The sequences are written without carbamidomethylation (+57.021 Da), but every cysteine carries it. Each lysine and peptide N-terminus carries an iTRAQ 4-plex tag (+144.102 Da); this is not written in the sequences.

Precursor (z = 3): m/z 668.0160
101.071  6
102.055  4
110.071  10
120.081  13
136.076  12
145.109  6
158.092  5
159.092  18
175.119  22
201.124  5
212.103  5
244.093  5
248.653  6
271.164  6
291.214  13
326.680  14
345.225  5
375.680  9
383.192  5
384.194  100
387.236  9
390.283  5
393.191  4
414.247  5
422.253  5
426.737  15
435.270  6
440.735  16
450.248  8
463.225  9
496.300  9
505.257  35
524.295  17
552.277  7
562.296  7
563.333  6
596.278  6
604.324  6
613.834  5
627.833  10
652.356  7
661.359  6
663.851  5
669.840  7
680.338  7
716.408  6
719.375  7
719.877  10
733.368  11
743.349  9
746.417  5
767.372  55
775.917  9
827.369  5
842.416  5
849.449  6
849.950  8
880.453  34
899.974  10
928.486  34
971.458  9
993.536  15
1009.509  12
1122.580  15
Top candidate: ELHQDIEILSQTFER (prob. 0.99)
PTMs: only the fixed ones
Molecular formula: C85[13C]3H140N23[15N]O29
Theoretical neutral mass: 2001.0289 Da
Error: -1.4 ppm
Intensity explained: 47%
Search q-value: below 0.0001
Protein: Dynein regulatory complex subunit 2 (Ccdc65, Q8VHI7)
Species: Mus musculus
Neutral mass: 2001.026 Da
Residues the ladder does not order: E1-L2, L9-S10, T12-F13
Annotated peaks: [(101.07, "immonium Q"), (102.06, "immonium E"), (110.07, "immonium H"), (120.08, "immonium F"), (145.11, "whole tag"), (158.09, "y1-NH3+"), (175.12, "y1+"), (201.12, "int LS"), (244.09, "int QD"), (326.68, "b4++"), (375.68, "b5-NH3++"), (384.19, "b5++"), (387.24, "b2+"), (440.74, "b6++"), (496.30, "a3+"), (505.26, "b7++"), (524.30, "b3+"), (552.28, "y4+"), (652.36, "b4+"), (680.34, "y5+"), (849.95, "b13++"), (993.54, "y8+"), (1009.51, "b7+"), (1122.58, "b8+")]

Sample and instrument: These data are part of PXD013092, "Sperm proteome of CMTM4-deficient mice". The sample is from Mus musculus. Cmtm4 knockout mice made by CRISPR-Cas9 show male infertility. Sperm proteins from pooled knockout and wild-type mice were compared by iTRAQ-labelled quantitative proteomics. Sample conditions: material: sperm; itraq mix: Cmtm4 knockout and wild type. Digest: trypsin. Instrument used: Q Exactive.